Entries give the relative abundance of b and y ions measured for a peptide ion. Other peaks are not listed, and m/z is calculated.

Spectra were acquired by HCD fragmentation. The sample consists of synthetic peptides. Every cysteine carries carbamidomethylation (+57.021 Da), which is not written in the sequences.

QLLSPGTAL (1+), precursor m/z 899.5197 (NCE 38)
132.102 5 y1
203.139 23 y2
242.150 57 b2
304.187 10 y3
355.234 51 b3
361.208 6 y4
442.266 4 b4
458.261 100 y5
545.293 14 y6

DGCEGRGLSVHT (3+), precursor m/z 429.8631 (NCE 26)
120.066 5 y1
173.056 14 b2
257.124 13 y2
333.086 9 b3
356.193 2 y3
385.219 2 y7++
413.730 49 y8++
443.225 12 y4
478.251 100 y9++
558.267 62 y10++
586.777 27 y11++
613.330 5 y6

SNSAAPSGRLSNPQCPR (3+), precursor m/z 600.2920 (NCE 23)
202.082 9 b2
272.172 1 y2
289.114 4 b3
329.160 2 y5++
360.151 2 b4
429.698 1 y7++
431.188 6 b5
432.202 1 y3
514.760 1 b11++
560.261 1 y4
571.781 1 b12++
592.801 1 y10++
636.317 2 y11++
657.314 2 y5
684.844 100 y12++
720.362 35 y13++
755.881 19 y14++
771.357 1 y6
799.397 32 y15++
856.418 1 y16++
858.389 1 y7
1142.555 1 b12

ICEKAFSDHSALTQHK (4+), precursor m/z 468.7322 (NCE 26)
147.113 6 y1
274.122 5 b2
284.172 3 y2
301.652 1 b5++
307.835 1 y8+++
313.685 2 y5++
363.499 3 b9+++
375.186 2 b6++
375.188 2 y10+++
392.510 7 b10+++
392.719 5 y7++
403.165 1 b3
412.230 1 y3
416.189 5 b11+++
424.211 1 y11+++
447.890 3 y12+++
453.884 2 b12+++
461.249 5 y8++
476.216 1 b8++
490.588 2 y13+++
513.278 9 y4
518.762 1 y9++
531.260 4 b4
533.602 12 y14+++
544.745 4 b9++
562.278 9 y10++
575.939 2 b15+++
586.946 100 y15+++
602.297 4 b5
623.780 5 b11++
626.362 8 y5
635.812 4 y11++
671.331 3 y12++
680.322 2 b12++
697.399 4 y6
735.378 2 y13++
784.431 3 y7
794.875 2 b14++

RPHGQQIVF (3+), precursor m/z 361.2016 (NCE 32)
166.086 84 y1
196.114 4 b3++
224.624 5 b4++
254.161 61 b2
265.155 3 y2
288.654 65 b5++
352.683 100 b6++
391.220 22 b3
409.225 5 b7++
448.242 13 b4
576.300 93 b5
704.359 78 b6
817.443 8 b7

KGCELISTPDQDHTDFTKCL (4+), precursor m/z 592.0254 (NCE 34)
132.102 23 y1
186.124 3 b2
238.102 3 b4++
292.133 50 y2
294.644 3 b5++
346.154 4 b3
394.702 4 b7++
420.228 15 y3
475.197 37 b4
492.886 19 y12+++
511.242 2 y8++
521.275 8 y4
588.281 100 b5
632.785 4 y10++
668.344 7 y5
690.298 8 y11++
701.365 24 b6
738.825 41 y12++
783.371 3 y6
788.397 8 b7
832.865 4 y14++
1021.477 4 y8

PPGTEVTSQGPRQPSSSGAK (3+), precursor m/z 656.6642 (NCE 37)
147.113 69 y1
218.150 36 y2
275.171 28 y3
362.203 24 y4
449.235 19 y5
536.267 32 y6
536.281 32 y11++
633.320 43 y7
643.826 22 y13++
694.350 54 y14++
743.884 31 y15++
808.405 43 y16++
858.929 23 y17++
887.440 100 y18++
897.431 62 b9
935.966 90 y19++
1387.692 38 y14

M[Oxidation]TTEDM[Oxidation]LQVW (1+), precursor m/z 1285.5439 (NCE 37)
205.097 14 y1
249.090 100 b2
304.166 6 y2
350.138 18 b3
479.181 17 b4
594.208 65 b5
741.243 15 b6
807.371 9 y6

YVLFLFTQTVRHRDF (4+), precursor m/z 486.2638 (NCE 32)
166.086 68 y1
263.139 34 b2
376.223 21 b3
465.749 11 y7++
523.292 8 b4
529.778 26 y8++
580.302 100 y9++
636.376 11 b5
653.836 56 y10++
710.378 26 y11++
783.912 15 y12++

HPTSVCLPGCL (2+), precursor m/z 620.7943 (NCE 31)
132.102 7 y1
235.119 35 b2
292.133 45 y2
341.652 7 b6++
349.154 9 y3
398.195 6 b7++
446.207 100 y4
522.267 6 b5
559.291 7 y5
682.298 30 b6
795.382 87 b7
949.456 12 b9
1109.487 4 b10

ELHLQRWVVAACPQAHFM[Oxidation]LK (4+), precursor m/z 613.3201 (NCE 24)
147.113 15 y1
346.183 7 y5++
380.193 24 b3
381.702 9 y6++
389.222 8 b6++
463.565 6 y12+++
482.262 22 b7++
493.277 8 b4
494.258 32 y8++
531.796 42 b8++
554.301 18 y4
574.273 8 y9++
610.648 18 y15+++
616.849 19 b10++
645.310 41 y11++
652.367 15 b11++
653.334 58 y16+++
691.029 71 y17+++
691.360 100 y5
694.844 67 y12++
732.382 30 b12++
736.715 57 y18+++
744.379 10 y13++
762.397 20 y6
987.508 20 y8

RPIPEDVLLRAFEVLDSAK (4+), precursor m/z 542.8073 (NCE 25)
254.161 15 b2
305.182 6 y3
354.687 7 b6++
367.245 30 b3
404.222 9 b7++
420.209 11 y4
454.598 5 y12+++
487.621 6 y13+++
533.293 17 y5
568.309 12 y10++
601.328 6 y16+++
624.851 62 y11++
630.875 6 b11++
632.361 9 y6
639.023 10 y17+++
681.393 100 y12++
704.409 6 b12++
708.367 46 b6
730.927 16 y13++
768.930 19 b13++
788.441 24 y14++
807.436 23 b7
818.464 10 b14++
901.488 5 y16++